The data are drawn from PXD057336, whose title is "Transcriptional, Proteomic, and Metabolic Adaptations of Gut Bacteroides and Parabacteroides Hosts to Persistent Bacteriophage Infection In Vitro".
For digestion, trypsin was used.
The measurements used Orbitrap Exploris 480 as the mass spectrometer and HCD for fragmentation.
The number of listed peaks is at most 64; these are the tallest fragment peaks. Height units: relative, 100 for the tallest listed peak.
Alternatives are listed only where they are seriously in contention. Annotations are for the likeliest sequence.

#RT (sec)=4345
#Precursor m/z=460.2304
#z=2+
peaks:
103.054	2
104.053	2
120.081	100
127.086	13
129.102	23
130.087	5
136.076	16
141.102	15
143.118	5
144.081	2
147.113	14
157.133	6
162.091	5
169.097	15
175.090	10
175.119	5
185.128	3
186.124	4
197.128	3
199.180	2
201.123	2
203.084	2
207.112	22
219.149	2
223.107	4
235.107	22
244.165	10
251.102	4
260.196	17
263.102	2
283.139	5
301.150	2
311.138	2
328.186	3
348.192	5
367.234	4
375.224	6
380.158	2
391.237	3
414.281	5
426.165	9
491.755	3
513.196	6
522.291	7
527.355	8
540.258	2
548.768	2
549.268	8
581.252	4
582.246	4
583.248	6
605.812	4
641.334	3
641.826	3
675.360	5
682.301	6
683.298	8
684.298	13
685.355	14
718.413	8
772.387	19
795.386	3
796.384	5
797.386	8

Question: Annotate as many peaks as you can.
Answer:
120.081	imm F
129.102	y1-H2O
130.087	y1-NH3
136.076	imm Y
147.113	y1
207.112	a2
223.107	int. SY-CO
235.107	b2
251.102	int. SY
260.196	y2
263.102	int. FD
311.138	int. YF
375.224	y3
380.158	b3-H2O
426.165	int. YFD
513.196	int. SYFD
522.291	y4
685.355	y5
772.387	y6

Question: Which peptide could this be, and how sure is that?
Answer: FSYFDIK (prob. 99%)

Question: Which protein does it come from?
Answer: BatD family protein (LI194_13230, A0AAP2Q8B7, Parabacteroides distasonis), residues 383 to 389; number of other genes with the same peptide: 16.